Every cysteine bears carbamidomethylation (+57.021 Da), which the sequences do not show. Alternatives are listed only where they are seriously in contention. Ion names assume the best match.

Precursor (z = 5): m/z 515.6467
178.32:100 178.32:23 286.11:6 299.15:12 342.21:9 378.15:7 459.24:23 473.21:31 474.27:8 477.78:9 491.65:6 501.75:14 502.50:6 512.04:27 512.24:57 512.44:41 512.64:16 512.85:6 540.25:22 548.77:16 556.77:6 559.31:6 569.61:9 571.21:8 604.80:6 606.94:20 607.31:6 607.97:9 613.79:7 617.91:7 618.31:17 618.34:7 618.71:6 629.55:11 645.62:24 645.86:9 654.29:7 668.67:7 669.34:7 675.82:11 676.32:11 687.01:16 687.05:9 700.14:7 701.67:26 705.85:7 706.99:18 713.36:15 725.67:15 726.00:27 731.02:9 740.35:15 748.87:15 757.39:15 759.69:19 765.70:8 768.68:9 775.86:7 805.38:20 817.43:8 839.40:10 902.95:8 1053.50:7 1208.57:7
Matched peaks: 474.27 y4 | 556.77 y10^2+ | 713.36 y13^2+ +ALE | 569.61 y16^3+ +GHS | 607.31 y17^3+ +L | 668.67 y19^3+ +PS | 757.39 z7 | 548.77 z10^2+ +AMH | 748.87 z14^2+ | 701.67 z20^3+ | 759.69 z22^3+ +SS | 805.38 z23^3+ +H | 571.21 b6 | 286.11 b6^2+ | 378.15 b8^2+ +PS | 299.15 c3 +SGH | 473.21 c5 +SS | 540.25 c11^2+ | 675.82 c14^2+ +SAL | 740.35 c15^2+ +E | 775.86 c16^2+ +A | 606.94 c18^3+ +MH | 725.67 c22^3+ | 768.68 c23^3+ +E | 512.04 p-H2O^5+ | 512.24 p-NH3^5+ | 512.44 p-NH3^5+ isotope | 512.64 p-NH3^5+ 2nd isotope | 512.85 p-NH3^5+ 3rd isotope | 676.32 c14^2+ isotope | 726.00 c22^3+ isotope
Best match: SGHSSDPSLGHSALEAMHDAIGELR
Conf.: almost certain, 99%
Not ruled out: n/a
Precursor mass error: +1.7 ppm; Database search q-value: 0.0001

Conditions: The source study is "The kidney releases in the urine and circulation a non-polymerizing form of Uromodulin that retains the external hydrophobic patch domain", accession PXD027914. Experimental condition: organism: Homo sapiens; method: Orbitrap Fusion Lumos, trypsin digest, EThcD. Protease for the digest: trypsin. Fragmentation | EThcD.